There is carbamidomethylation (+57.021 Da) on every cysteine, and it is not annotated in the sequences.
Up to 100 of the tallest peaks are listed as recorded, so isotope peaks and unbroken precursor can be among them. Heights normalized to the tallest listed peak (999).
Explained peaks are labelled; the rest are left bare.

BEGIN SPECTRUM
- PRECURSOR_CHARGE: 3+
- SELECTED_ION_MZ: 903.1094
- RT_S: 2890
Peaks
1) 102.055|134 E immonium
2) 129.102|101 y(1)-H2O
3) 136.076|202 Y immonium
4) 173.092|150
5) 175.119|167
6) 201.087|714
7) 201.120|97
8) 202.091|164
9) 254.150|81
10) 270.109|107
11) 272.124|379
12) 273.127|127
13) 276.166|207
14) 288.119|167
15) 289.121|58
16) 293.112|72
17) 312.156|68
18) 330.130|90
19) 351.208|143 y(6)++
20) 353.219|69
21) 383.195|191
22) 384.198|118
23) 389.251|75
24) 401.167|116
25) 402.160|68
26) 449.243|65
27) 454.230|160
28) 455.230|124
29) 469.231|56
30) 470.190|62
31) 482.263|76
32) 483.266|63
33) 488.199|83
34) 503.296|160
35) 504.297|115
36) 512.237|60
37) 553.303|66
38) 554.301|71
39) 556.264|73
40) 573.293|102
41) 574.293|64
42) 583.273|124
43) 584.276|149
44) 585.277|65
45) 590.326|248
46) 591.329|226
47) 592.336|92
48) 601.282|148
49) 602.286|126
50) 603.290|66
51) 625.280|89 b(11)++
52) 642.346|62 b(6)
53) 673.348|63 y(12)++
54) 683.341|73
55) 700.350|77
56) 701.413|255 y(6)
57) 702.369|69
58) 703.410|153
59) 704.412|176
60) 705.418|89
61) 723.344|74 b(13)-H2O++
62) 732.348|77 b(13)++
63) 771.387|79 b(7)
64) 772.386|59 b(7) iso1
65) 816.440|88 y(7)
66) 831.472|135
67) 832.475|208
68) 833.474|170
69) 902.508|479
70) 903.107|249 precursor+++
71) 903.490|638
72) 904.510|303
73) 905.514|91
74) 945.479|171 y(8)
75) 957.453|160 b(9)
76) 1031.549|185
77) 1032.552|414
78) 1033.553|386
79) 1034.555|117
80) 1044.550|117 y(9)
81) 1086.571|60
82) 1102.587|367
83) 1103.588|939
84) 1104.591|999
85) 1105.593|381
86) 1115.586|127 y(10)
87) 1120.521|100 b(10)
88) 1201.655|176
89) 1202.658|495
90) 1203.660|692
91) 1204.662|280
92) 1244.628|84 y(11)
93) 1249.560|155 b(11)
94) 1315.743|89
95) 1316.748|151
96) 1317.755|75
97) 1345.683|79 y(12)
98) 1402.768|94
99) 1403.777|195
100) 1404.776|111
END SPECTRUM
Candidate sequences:
1) KGVEEVEGEYELTEAVEDGPRPFK: 0.99
Calculated mass: 2706.3025 Da | Share of listed intensity explained: 15% | Cleavages seen: 12 of 23 | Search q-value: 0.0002 | Protein match: Large ribosomal subunit protein uL18 (RPL5, P26321) | Cleavage: one end was not made by the enzyme

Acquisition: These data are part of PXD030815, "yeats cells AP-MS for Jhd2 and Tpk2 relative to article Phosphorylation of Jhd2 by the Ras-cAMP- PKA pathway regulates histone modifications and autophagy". The sample analysed here came from Saccharomyces cerevisiae. Sample conditions: material: affinity-purified protein complexes from cell lysate; medium: YPD rich medium; time: grown to OD600 1.0; extract: anti-FLAG or IgG bead affinity purification, on-bead trypsin digest. The protease used was trypsin. Spectra from Q Exactive HF, fragmentation method HCD.